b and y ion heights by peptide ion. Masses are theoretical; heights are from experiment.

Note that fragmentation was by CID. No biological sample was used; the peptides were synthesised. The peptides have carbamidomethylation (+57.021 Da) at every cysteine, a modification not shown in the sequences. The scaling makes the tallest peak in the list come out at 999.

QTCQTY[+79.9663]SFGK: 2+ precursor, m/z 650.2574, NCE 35
204.134 170 y2
230.114 50 b2
341.136 10 y5 2+
351.203 230 y3
390.144 110 b3
391.660 100 y6 2+
438.235 659 y4
455.689 60 y7 2+
518.203 110 b4
535.704 669 y8 2+
586.228 170 y9 2+
619.250 180 b5
681.264 719 y5
782.312 999 y6
862.280 30 b6
910.371 210 y7
949.312 20 b7
1070.401 160 y8
1096.380 30 b8
1153.402 80 b9
1171.449 30 y9

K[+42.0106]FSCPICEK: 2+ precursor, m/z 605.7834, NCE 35
276.155 30 y2
318.181 290 b2
405.213 140 b3
436.186 160 y3
549.270 20 y4
565.244 90 b4
646.323 350 y5
775.381 70 b6
806.354 200 y6
893.386 999 y7
935.411 40 b7
1040.454 60 y8
1064.454 40 b8

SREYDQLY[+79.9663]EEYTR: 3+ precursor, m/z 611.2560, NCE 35
175.119 20 y1
187.095 20 b3 2+
244.140 50 b2
276.167 110 y2
284.640 20 y4 2+
326.140 30 b5 2+
349.161 40 y5 2+
373.183 70 b3
390.170 110 b6 2+
439.230 300 y3
446.712 410 b7 2+
470.676 100 y6 2+
527.218 220 y7 2+
536.246 110 b4
568.273 999 y4
591.247 180 y8 2+
632.748 200 b9 2+
648.761 40 y9 2+
651.273 80 b5
697.315 729 y5
730.292 30 y10 2+
778.801 80 b11 2+
779.332 340 b6
794.814 30 y11 2+
829.325 190 b12 2+
892.416 170 b7
940.345 450 y6
1053.429 70 y7
1135.446 60 b8